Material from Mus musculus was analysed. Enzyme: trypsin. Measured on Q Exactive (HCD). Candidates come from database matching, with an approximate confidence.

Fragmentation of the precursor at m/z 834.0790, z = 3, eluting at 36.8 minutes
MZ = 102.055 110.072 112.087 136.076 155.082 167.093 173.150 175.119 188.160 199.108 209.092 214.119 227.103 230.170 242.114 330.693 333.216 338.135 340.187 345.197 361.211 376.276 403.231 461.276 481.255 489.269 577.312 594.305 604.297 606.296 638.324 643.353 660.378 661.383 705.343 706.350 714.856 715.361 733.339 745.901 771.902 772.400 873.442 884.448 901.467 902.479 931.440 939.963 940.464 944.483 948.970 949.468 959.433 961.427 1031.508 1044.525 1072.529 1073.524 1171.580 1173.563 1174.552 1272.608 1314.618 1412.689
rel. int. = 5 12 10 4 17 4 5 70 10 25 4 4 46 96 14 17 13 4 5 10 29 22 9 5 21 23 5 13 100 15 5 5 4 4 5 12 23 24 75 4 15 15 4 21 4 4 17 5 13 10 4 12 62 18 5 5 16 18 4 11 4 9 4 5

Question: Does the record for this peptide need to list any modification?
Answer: Yes, the peptide has a TMT 6/10/11-plex tag on the N-terminus.

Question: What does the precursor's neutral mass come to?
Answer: Result 2499.215 Da; calc: (m/z − 1.00728) × 3.

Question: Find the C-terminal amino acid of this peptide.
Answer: Arginine, written R.

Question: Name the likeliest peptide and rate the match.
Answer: [+229.1629]-MQDEPELPGSPEATETRVER, probability 0.99

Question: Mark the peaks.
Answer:
Imm-E 102.055
Imm-R-NH3 112.087
PG internal 155.082
y1 175.119
EP-CO internal 199.108
EP-H2O internal 209.092
EP internal 227.103
whole tag 230.170
PGS internal 242.114
y5²⁺ 330.693
a1 333.216
PEL internal 340.187
b1 361.211
y3 403.231
a2 461.276
y8²⁺ 481.255
b2 489.269
y10²⁺ 594.305
b3 604.297
y5-NH3 643.353
y5 660.378
a4 705.343
y13-NH3²⁺ 706.350
y13²⁺ 714.856
y13²⁺ M+1 715.361
b4 733.339
y6-NH3 772.400
y7-NH3 873.442
y16²⁺ 884.448
a6 931.440
y17-H2O²⁺ 939.963
y17-NH3²⁺ 940.464
y8-NH3 944.483
y17²⁺ 948.970
b6 959.433
a7 1044.525
b7 1072.529
y9-NH3 1073.524
y12-NH3 1314.618